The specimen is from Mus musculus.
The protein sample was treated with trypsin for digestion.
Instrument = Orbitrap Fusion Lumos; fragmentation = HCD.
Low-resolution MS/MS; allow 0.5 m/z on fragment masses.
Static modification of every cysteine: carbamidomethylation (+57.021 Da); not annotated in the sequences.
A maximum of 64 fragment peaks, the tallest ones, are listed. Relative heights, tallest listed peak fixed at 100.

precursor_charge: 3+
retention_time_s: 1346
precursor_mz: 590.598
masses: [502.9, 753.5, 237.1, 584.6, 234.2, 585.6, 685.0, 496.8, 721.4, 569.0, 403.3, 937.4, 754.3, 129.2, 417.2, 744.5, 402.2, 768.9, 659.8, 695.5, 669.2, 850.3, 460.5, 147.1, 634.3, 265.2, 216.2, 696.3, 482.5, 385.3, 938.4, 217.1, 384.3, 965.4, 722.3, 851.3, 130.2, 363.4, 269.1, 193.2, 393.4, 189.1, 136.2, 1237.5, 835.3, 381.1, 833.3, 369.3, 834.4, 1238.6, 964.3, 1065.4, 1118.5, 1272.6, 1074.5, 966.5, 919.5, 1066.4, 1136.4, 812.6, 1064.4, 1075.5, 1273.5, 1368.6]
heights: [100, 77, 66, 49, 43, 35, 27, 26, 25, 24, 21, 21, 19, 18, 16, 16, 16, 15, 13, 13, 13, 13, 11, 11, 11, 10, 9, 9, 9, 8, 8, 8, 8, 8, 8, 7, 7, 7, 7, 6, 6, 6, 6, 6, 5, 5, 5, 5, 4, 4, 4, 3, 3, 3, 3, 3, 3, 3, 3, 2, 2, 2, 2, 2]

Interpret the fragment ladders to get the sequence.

The neutral mass is 1768.772 Da for the 3+ precursor at m/z 590.598.

Reading from the C-terminal end, the y series starts at water plus a proton (19.018):
y1 147.1: +128.1 = K/Q
y2 234.2: +87.1 = S
y(n) 634.3: +400.1 = a gap, not read here
y(n) 721.4: +87.1 = S
y(n) 850.3: +128.9 = E
y(n) 937.4: +87.1 = S
y(n) 1074.5: +137.1 = H
y(n) 1237.5: +163.0 = Y
y(n) 1368.6: +131.1 = M
Delta mass, final y ion to intact peptide (MH+): 401.2 = a gap, not read here

b series, N-terminal residue first, counted from a proton (1.007):
b2 265.2: +264.2 = possibly T + Y
b3 402.2: +137.0 = H
b(n) 833.3: +431.1 = a gap, not read here
b(n) 1136.4: +303.1 = possibly F + R, or M(+15.99) + R

These singly charged ions give only part of the sequence: [gap 264.2]HMYHSES[gap 400.1]S(K/Q).

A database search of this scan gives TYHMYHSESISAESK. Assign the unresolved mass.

- TY: calculated 264.111, observed 264.2
- ISAE: calculated 400.196, observed 400.1
Peptide mass: 1768.773 Da (calculated).

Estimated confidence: 99%
Peak labels: y1-H2O (129.2), Imm-Y (136.2), y1 (147.1), y2-H2O (216.2), y2 (234.2), a2 (237.1), b2 (265.2), b3 (402.2), y9-H2O 2+ or b7 2+ (460.5), y13 3+ (502.9), b9 2+ (569.0), parent-H2O 3+ (584.6), y6 (634.3), b11-H2O 2+ (659.8), b11 2+ (669.2), y12 2+ (685.0), b12-H2O 2+ (695.5), y7 (721.4), y7 isotope (722.3), y13-H2O 2+ (744.5), y13 2+ (753.5), b13 2+ (768.9), b14 2+ (812.6), b6 (833.3), y8 (850.3), y8 isotope (851.3), y9-H2O (919.5), y9 (937.4), y9 isotope (938.4), y10 (1074.5), b9 (1136.4), y11 (1237.5), y11 isotope (1238.6), y12 (1368.6)